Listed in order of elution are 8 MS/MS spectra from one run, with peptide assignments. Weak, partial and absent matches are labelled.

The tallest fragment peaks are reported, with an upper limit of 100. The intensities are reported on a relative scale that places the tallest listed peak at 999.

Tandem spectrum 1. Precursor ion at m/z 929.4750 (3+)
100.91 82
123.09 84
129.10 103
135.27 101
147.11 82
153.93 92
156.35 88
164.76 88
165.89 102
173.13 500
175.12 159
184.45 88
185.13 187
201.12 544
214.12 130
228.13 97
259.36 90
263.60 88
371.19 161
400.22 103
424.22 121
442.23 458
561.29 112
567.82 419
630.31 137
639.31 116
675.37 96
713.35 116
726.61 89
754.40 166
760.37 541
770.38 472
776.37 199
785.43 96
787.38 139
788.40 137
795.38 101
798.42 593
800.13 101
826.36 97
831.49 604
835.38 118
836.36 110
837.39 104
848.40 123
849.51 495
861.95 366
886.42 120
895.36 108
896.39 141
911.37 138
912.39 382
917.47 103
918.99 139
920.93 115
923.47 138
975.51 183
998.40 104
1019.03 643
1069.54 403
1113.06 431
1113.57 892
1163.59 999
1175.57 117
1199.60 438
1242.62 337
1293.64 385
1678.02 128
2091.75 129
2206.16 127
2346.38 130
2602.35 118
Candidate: SLTSATSTSNIQSSASQPPRPQQGQVK as its M+1 isotope
Est. probability: 90%
Mods: none; Calculated mass: 2784.4002 Da; Protein's organism: Homo sapiens
What each peak is: 129.10 = y1-H2O+, 147.11 = y1+, 173.13 = a2+, 201.12 = b2+, 371.19 = b4-H2O+, 442.23 = b5-H2O+, 561.29 = b6+, 567.82 = y10++, 630.31 = b7-H2O+, 675.37 = y12++, 754.40 = y14++, 861.95 = y16++, 923.47 = prec-NH3+++, 975.51 = y18++, 1019.03 = y19++, 1069.54 = y20++, 1113.06 = y21++, 1113.57 = y21++ iso1, 1163.59 = y22++, 1242.62 = y24++

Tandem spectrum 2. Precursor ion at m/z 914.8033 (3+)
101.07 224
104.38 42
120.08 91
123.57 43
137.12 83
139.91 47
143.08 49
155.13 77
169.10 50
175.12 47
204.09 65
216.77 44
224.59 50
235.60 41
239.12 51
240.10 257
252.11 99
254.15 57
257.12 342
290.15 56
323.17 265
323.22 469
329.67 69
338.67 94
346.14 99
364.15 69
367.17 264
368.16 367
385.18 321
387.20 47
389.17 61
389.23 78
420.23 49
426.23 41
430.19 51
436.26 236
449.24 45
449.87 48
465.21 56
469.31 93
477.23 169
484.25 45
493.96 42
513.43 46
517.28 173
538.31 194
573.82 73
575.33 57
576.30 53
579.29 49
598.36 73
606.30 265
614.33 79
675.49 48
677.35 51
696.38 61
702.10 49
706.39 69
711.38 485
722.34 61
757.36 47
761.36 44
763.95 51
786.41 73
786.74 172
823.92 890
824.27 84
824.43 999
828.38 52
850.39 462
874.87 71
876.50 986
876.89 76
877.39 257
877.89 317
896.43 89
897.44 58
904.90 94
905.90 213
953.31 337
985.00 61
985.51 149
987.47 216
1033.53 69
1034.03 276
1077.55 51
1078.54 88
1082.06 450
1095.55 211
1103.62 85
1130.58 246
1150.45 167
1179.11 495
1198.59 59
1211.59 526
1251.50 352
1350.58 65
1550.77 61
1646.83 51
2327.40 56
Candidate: QQQPPPPPPQPPQIPEGSADGEPKPK as its M+1 isotope
Est. probability: 90%
Mods: none; Calculated mass: 2740.3820 Da; Protein's organism: Homo sapiens
What each peak is: 101.07 = a1+, 239.12 = b2-H2O+, 240.10 = b2-NH3+, 257.12 = b2+, 323.17 = int(QPP), 367.17 = b3-H2O+, 368.16 = b3-NH3+, 385.18 = b3+, 420.23 = int(QPPP), 436.26 = int(PPQI), 465.21 = b4-NH3+, 469.31 = y4+, 484.25 = y10-H2O++, 517.28 = int(PPPPQ), 579.29 = b5+, 598.36 = y5+, 606.30 = y12++, 614.33 = int(PPPPPQ), 786.41 = y23+++, 786.74 = y23+++ iso1, 823.92 = y16++, 824.43 = y16++ iso1, 985.00 = y19++, 985.51 = y19++ iso1, 1033.53 = y20++, 1034.03 = y20++ iso1, 1077.55 = b10-H2O+, 1078.54 = b10-NH3+, 1082.06 = y21++, 1095.55 = b10+, 1130.58 = y22++, 1179.11 = y23++, 1211.59 = y12+, 1646.83 = y16+

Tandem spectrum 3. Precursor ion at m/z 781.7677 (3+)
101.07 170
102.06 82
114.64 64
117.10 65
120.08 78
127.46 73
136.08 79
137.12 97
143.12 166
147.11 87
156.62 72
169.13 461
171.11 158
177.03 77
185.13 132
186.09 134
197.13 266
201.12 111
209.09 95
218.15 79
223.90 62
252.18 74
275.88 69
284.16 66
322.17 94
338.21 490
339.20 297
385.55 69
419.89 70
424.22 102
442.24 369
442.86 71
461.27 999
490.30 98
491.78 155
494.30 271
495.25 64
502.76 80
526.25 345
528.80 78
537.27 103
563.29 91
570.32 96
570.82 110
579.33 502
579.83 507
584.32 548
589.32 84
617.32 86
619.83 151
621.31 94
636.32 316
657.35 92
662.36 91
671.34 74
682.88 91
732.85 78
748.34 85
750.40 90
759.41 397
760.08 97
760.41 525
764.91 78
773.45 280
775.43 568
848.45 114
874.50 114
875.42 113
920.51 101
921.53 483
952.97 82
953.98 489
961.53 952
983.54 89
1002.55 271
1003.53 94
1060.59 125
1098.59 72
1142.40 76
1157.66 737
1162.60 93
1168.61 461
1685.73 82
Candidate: QPIPVASHAVGQPVSTGGQTLVAK as its M+1 isotope
Est. probability: 90%
Mods: none; Calculated mass: 2341.2754 Da; Protein's organism: Homo sapiens
What each peak is: 101.07 = a1+, 143.12 = int(VA-CO), 147.11 = y1+, 169.13 = int(PV-CO), 171.11 = int(VA), 186.09 = int(GQ), 197.13 = int(PV), 201.12 = y2-NH3+, 209.09 = b2-NH3+, 218.15 = y2+, 284.16 = int(PVS), 322.17 = b3-NH3+, 339.20 = b3+, 442.24 = b9-H2O++, 491.78 = b10-H2O++, 563.29 = int(PVASHA), 579.33 = y12++, 579.83 = y12++ iso1, 584.32 = b12-H2O++, 773.45 = y8+, 775.43 = prec-H2O+++, 874.50 = y9+, 961.53 = y10+, 983.54 = b10-NH3+, 1002.55 = y21++, 1060.59 = y11+, 1098.59 = b23++, 1157.66 = y12+, 1168.61 = b12-NH3+

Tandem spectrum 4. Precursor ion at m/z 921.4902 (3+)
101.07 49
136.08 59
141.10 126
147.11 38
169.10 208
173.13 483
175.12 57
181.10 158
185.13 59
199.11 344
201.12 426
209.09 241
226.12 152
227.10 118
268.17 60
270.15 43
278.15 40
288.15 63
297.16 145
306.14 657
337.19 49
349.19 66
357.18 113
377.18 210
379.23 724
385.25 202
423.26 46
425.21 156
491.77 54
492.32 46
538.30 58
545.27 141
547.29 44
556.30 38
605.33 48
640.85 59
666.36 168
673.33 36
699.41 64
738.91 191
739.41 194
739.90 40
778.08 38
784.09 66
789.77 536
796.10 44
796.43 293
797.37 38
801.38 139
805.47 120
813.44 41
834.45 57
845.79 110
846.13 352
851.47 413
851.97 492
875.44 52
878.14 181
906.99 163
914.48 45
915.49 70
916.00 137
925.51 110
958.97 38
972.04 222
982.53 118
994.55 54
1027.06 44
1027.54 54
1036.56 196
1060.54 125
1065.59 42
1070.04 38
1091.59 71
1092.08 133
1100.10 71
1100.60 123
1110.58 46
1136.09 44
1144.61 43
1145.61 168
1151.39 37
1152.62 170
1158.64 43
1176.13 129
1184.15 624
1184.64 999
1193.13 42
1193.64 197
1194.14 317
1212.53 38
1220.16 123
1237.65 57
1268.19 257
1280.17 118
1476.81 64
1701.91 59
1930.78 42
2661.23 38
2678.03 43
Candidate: EPPAPAQQLQPQPVAVQGPEPARVEK as its M+1 isotope
Est. probability: 50%
Other contenders: EPPAPAQQLQ[+0.9840]PQPVAVQGPEPARVEK (30%); EPPAPAQQLQPQ[+0.9840]PVAVQGPEPARVEK (5%)
Protein's organism: Homo sapiens
What each peak is, taking the likeliest candidate: 101.07 = immonium Q, 147.11 = y1+, 199.11 = a2+, 209.09 = b2-H2O+, 227.10 = b2+, 268.17 = int(PVA), 297.16 = int(PAQ), 306.14 = b3-H2O+, 337.19 = int(PAPA), 377.18 = b4-H2O+, 425.21 = int(PAQQ), 491.77 = y9++, 538.30 = int(PAQQL), 545.27 = b6-H2O+, 547.29 = y10-NH3++, 605.33 = y11++, 640.85 = y12++, 666.36 = int(PAQQLQ), 673.33 = b7-H2O+, 699.41 = y6+, 738.91 = y14++, 739.41 = y14++ iso1, 801.38 = b8-H2O+, 813.44 = y23+++, 845.79 = y24+++, 846.13 = y24+++ iso1, 851.47 = y16++, 851.97 = y16++ iso1, 878.14 = y25+++, 906.99 = y17-NH3++, 914.48 = b9-H2O+, 915.49 = y17++, 916.00 = y17++ iso1, 925.51 = y8+, 972.04 = y18++, 982.53 = y9+, 1027.06 = y19-H2O++, 1027.54 = y19-NH3++, 1060.54 = b10+, 1091.59 = y20-NH3++, 1092.08 = y20-NH3++ iso1, 1100.10 = y20++, 1100.60 = y20++ iso1, 1110.58 = y10+, 1184.15 = y22++, 1184.64 = y22++ iso1, 1194.14 = b23++, 1268.19 = y24++, 1476.81 = y14+, 1701.91 = y16+

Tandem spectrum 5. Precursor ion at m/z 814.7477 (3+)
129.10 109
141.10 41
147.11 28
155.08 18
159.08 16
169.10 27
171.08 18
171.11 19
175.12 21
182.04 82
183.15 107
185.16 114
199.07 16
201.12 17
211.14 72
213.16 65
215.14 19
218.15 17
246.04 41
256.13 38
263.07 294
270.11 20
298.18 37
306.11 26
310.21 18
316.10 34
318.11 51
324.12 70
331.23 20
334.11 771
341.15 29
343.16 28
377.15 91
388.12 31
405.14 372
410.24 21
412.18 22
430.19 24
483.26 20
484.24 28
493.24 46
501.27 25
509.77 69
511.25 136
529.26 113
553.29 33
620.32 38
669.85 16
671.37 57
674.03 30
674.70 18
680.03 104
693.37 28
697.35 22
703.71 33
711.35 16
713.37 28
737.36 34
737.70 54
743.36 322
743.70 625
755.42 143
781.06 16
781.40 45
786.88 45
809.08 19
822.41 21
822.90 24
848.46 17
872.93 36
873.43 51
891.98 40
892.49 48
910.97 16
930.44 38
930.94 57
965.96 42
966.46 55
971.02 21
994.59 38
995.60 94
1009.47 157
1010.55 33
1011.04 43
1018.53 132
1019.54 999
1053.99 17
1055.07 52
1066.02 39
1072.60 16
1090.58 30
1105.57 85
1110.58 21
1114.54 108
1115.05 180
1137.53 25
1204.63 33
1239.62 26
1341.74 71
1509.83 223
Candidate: DM[+15.9949]AAPGTSSVPAPTAGNAEKLEIAK
Est. probability: 99%
Mods: oxidation on M2; Calculated mass: 2441.2108 Da; Protein's organism: Homo sapiens
What each peak is: 129.10 = y1-H2O+, 141.10 = int(AP-CO), 147.11 = y1+, 155.08 = int(PG), 159.08 = int(GT), 169.10 = int(AP), 199.07 = b2-CH4SO+, 201.12 = y2-NH3+, 218.15 = y2+, 256.13 = int(PGT), 263.07 = b2+, 270.11 = b3-CH4SO+, 306.11 = a3+, 316.10 = b3-H2O+, 331.23 = y3+, 334.11 = b3+, 341.15 = b4-CH4SO+, 343.16 = int(PGTS), 377.15 = a4+, 405.14 = b4+, 430.19 = int(PGTSS), 529.26 = int(PGTSSV), 671.37 = y13++, 703.71 = y22+++, 755.42 = y15++, 848.46 = y17++, 891.98 = y18++, 892.49 = y18++ iso1, 971.02 = y20++, 1011.04 = y21-NH3++, 1019.54 = y21++, 1055.07 = y22++, 1072.60 = y10+, 1090.58 = y23++, 1341.74 = y13+, 1509.83 = y15+

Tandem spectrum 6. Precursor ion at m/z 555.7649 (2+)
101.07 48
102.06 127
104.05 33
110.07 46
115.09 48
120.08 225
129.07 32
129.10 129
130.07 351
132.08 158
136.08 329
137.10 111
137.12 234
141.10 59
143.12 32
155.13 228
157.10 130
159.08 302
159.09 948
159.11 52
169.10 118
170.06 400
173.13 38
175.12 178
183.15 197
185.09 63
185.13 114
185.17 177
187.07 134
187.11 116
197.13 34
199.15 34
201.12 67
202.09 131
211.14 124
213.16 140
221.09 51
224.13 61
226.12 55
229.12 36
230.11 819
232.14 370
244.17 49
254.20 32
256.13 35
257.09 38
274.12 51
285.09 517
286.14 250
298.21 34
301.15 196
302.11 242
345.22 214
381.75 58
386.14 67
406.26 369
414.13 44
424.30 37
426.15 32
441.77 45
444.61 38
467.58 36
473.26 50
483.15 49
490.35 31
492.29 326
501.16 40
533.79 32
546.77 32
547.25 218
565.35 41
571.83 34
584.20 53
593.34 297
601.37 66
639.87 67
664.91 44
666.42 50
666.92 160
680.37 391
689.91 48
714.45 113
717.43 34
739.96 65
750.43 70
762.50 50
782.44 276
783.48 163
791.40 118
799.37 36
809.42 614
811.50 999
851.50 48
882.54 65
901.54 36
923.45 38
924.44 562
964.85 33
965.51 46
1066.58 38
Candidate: WDQ[+0.9840]STFIGR
Est. probability: 70%
Other contenders: WDQ[+0.9840]STFLGR (30%)
The I/L forms fit the peaks equally well.
What each peak is, taking the likeliest candidate: 120.08 = immonium F, 159.09 = immonium W, 175.12 = y1+, 232.14 = y2+, 274.12 = a2+, 302.11 = b2+, 345.22 = y3+, 414.13 = b3-NH3+, 492.29 = y4+, 501.16 = b4-NH3+, 547.25 = prec-NH3++, 593.34 = y5+, 680.37 = y6+, 791.40 = y7-H2O+, 809.42 = y7+, 924.44 = y8+

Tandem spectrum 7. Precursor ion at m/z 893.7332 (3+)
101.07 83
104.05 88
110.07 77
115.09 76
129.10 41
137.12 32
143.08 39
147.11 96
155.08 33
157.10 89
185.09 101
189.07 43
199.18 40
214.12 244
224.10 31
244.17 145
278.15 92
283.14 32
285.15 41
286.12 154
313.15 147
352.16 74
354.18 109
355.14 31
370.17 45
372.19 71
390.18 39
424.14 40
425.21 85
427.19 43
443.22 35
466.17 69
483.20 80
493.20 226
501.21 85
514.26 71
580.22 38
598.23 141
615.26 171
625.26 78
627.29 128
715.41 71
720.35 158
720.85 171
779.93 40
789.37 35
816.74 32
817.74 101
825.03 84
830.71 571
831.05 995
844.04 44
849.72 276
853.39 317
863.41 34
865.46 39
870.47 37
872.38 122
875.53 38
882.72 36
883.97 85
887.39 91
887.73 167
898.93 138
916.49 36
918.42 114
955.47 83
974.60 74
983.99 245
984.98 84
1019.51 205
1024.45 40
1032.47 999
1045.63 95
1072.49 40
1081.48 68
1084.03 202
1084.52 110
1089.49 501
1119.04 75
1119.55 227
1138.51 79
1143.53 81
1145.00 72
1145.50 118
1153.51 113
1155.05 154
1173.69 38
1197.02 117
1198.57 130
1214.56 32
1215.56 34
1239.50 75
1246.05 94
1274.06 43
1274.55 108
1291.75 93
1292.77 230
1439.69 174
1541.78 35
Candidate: MGPSQNPMMQHPQAASIYQSSEMK as its M+1 isotope
Est. probability: 90%
Mods: none; Calculated mass: 2677.1757 Da; Protein's organism: Homo sapiens
What each peak is: 101.07 = immonium Q, 104.05 = immonium M, 110.07 = immonium H, 129.10 = y1-H2O+, 147.11 = y1+, 189.07 = b2+, 278.15 = y2+, 286.12 = b3+, 313.15 = int(PSQ), 355.14 = b4-H2O+, 370.17 = int(GPSQ), 427.19 = int(PSQN), 483.20 = b5-H2O+, 501.21 = b5+, 598.23 = b6-NH3+, 615.26 = b6+, 625.26 = int(PMMQH), 720.35 = y13++, 720.85 = y13++ iso1, 830.71 = y22+++, 831.05 = y22+++ iso1, 849.72 = y23+++, 872.38 = y7+, 887.39 = prec-H2O+++, 887.73 = prec-NH3+++, 918.42 = y16++, 1032.47 = y18++, 1072.49 = y9+, 1089.49 = y19++, 1143.53 = y10+, 1145.00 = y20-NH3++, 1145.50 = y20-NH3++ iso1, 1153.51 = y20++, 1197.02 = y21++, 1214.56 = y11+, 1215.56 = y11+ iso1, 1239.50 = b11+, 1274.06 = y23++, 1439.69 = y13+

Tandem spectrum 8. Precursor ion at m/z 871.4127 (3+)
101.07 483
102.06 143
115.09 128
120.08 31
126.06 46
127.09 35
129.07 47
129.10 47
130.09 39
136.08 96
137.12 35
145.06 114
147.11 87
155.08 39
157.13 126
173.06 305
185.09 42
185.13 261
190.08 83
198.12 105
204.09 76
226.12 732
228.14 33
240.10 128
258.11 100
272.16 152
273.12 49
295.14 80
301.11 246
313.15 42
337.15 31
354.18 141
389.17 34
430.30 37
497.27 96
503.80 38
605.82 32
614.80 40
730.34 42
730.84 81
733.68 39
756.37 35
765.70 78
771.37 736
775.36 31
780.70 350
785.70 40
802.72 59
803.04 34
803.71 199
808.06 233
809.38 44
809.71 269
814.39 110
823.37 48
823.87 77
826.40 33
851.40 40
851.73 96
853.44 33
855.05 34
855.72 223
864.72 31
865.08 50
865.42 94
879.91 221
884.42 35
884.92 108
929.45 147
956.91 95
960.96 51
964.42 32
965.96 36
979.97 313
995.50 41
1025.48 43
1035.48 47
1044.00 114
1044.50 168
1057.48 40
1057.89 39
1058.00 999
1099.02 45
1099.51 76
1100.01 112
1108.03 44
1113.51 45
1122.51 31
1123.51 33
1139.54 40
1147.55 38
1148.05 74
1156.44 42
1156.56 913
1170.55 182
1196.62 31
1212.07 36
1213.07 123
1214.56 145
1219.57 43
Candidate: [+43.0058]-EQPQQTVIADHSLSASHMETTMK
Est. probability: 99%
Mods: carbamylation on the N-terminus; Calculated mass: 2611.2007 Da; Protein's organism: Homo sapiens
What each peak is: 101.07 = immonium Q, 102.06 = immonium E, 129.10 = y1-H2O+, 130.09 = y1-NH3+, 145.06 = a1+, 147.11 = y1+, 173.06 = b1+, 272.16 = int(LSA), 273.12 = a2+, 301.11 = b2+, 354.18 = int(QPQ), 730.34 = y13++, 771.37 = y21+++, 823.37 = y15++, 823.87 = y15++ iso1, 879.91 = y16++, 929.45 = y17++, 964.42 = y8+, 979.97 = y18++, 1035.48 = y19-NH3++, 1044.00 = y19++, 1044.50 = y19++ iso1, 1099.02 = y20-H2O++, 1099.51 = y20-NH3++, 1100.01 = y20-NH3++ iso1, 1108.03 = y20++, 1147.55 = y21-H2O++, 1148.05 = y21-NH3++, 1156.56 = y21++, 1212.07 = y22-NH3++

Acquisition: Organism(s): Homo sapiens. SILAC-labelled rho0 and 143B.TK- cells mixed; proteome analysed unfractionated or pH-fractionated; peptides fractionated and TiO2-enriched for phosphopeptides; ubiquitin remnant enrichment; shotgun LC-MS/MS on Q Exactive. The sample: material: cells; strain: 143B.TK- and its rho0 derivative (mixed); method: SILAC labelling, Q Exactive; silac mix: rho0 cells versus parental 143B.TK- cells. enzyme=trypsin. The data were collected using HCD fragmentation.